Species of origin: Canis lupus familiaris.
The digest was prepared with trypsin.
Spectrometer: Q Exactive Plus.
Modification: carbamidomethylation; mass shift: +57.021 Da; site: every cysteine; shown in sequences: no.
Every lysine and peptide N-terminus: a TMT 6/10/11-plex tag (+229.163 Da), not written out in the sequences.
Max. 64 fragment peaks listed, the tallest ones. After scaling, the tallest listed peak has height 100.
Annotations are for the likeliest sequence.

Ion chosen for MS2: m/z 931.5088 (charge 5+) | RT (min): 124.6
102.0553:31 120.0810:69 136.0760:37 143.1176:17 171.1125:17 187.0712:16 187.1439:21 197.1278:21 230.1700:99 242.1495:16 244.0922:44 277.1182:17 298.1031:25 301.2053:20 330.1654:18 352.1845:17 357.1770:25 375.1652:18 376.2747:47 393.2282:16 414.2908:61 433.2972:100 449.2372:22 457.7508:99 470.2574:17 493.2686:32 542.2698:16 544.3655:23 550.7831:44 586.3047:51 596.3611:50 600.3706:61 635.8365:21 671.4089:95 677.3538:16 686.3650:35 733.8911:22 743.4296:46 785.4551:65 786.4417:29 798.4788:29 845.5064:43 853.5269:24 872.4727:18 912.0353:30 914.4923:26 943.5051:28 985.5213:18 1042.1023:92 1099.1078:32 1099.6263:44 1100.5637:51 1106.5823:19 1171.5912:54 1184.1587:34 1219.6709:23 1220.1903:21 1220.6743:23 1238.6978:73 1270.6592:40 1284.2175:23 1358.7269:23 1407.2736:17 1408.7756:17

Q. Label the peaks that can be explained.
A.
m/z 102.0553: Imm-E
m/z 120.0810: Imm-F
m/z 136.0760: Imm-Y
m/z 143.1176: internal-AV-CO
m/z 171.1125: internal-AV
m/z 187.0712: internal-AD
m/z 197.1278: internal-PV
m/z 230.1700: tag ion
m/z 242.1495: internal-AGL
m/z 244.0922: internal-NE
m/z 277.1182: internal-FE
m/z 301.2053: b1
m/z 330.1654: internal-TLD
m/z 357.1770: internal-ADAV
m/z 375.1652: internal-NPY
m/z 376.2747: y1
m/z 414.2908: b2
m/z 433.2972: y2
m/z 596.3611: y3
m/z 600.3706: b3
m/z 671.4089: b4
m/z 743.4296: y4
m/z 785.4551: b5
m/z 798.4788: y10 2+
m/z 845.5064: internal-PYNLK
m/z 872.4727: y5
m/z 912.0353: y12 2+
m/z 914.4923: b6
m/z 943.5051: y6
m/z 985.5213: b7
m/z 1042.1023: y14 2+
m/z 1099.1078: y15 2+
m/z 1100.5637: b8
m/z 1171.5912: b9
m/z 1184.1587: y17 2+
m/z 1220.6743: y9-H2O
m/z 1238.6978: y9
m/z 1270.6592: b10
m/z 1284.2175: y19 2+
m/z 1407.2736: y21 2+

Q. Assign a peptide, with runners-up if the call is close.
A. AIWANEADAVTLDAGLVFEAGLNPYNLKPVVAEFYGK
Estimated probability: 99%

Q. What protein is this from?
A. Serotransferrin (INHCA, A0A8C0TKF4), residues 121 to 157; it is shared, with other genes numbering 1.

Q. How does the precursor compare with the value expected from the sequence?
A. Calc. m/z 931.5101, error -1.3 ppm.